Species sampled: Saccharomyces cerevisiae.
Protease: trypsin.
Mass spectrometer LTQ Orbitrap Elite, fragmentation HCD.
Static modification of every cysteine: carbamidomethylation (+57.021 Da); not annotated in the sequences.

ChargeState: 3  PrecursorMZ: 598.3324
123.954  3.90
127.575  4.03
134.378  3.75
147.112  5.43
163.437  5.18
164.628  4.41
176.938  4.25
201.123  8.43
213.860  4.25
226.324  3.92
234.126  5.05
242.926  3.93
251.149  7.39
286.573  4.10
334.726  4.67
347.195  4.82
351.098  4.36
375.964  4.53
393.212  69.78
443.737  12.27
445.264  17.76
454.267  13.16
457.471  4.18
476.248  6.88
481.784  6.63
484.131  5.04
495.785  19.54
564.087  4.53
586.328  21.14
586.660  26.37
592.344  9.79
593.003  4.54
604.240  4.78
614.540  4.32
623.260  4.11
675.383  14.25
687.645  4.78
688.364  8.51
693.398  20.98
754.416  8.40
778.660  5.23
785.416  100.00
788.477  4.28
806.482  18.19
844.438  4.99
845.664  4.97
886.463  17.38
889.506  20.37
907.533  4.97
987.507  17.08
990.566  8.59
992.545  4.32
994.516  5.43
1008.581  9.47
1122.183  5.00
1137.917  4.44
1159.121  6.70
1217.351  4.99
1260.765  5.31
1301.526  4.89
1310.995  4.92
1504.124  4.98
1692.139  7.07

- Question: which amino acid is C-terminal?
  Residue: lysine (K).

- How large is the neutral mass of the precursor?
  1791.975 Da; that is (m/z − 1.00728) times 3.

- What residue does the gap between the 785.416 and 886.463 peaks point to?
  The two peaks differ by 101.047; this matches threonine (T), residue mass 101.048.

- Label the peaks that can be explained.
  147.112 -> y1, 688.364 -> y6, 785.416 -> y7, 393.212 -> y7^2, 886.463 -> y8, 443.737 -> y8^2, 987.507 -> y9, 251.149 -> b2, 592.344 -> b4, 693.398 -> b5, 347.195 -> b5^2, 806.482 -> b6, 907.533 -> b7, 454.267 -> b7^2, 1008.581 -> b8, 675.383 -> b5-H2O, 788.477 -> b6-H2O, 889.506 -> b7-H2O, 445.264 -> b7-H2O^2, 990.566 -> b8-H2O, 495.785 -> b8-H2O^2

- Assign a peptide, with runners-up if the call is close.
  IHIK(succ)TLTTPNENALK, probability 0.90